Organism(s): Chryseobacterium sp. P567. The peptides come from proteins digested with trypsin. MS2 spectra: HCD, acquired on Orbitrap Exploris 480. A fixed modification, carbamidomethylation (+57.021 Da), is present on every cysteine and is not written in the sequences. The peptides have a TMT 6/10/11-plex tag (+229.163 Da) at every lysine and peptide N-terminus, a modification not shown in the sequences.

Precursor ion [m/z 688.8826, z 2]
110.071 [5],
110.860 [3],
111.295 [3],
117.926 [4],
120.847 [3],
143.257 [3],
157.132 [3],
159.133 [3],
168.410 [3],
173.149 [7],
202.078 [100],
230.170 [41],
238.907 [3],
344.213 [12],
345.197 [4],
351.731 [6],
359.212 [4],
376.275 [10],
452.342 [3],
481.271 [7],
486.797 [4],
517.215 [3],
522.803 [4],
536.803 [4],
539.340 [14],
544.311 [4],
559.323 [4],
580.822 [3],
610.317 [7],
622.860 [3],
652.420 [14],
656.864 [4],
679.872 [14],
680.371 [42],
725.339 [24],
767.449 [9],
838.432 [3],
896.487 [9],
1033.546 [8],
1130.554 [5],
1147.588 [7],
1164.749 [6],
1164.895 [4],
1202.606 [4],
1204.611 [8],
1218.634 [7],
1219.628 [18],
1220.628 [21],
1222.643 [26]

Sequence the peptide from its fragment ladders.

Precursor: m/z 688.8826; charge: 2+; neutral mass: 1375.751 Da.

y series, C-terminal end first, starting from the mass of water plus a proton (19.018):
y1 376.275: +357.257 = K(+229.16)
y2 539.340: +163.065 = Y
y3 652.420: +113.080 = L/I
y4 767.449: +115.029 = D
y5 896.487: +129.038 = E
y6 1033.546: +137.059 = H
The whole peptide (MH+) lies 343.21 above the last y ion, matching N with the terminal +229.16

With a proton (1.007) as the starting point, the b ladder from the N-terminus reads:
b1 344.213: +343.206 = N with the terminal +229.16
b2 481.271: +137.058 = H
b3 610.317: +129.046 = E
b4 725.339: +115.022 = D
b5 838.432: +113.093 = L/I
What is left from the last b ion to MH+ less water: 520.32 = a mass that would fit K(+229.16) + Y

Record: peptide NHEDIYK, matched; mass 1375.750 Da, calculated. The steps do not tell L from I, so the letters chosen there are not shown by the ladders.

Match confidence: 99%
Peak labels:
- y1, 376.275
- y2, 539.340
- y3, 652.420
- y4, 767.449
- y5, 896.487
- y6, 1033.546
- b1, 344.213
- b2, 481.271
- b3, 610.317
- b4, 725.339
- b5, 838.432
- p-H2O++, 679.872
- p-NH3++, 680.371
- imm(H), 110.071
- intact tag, 230.170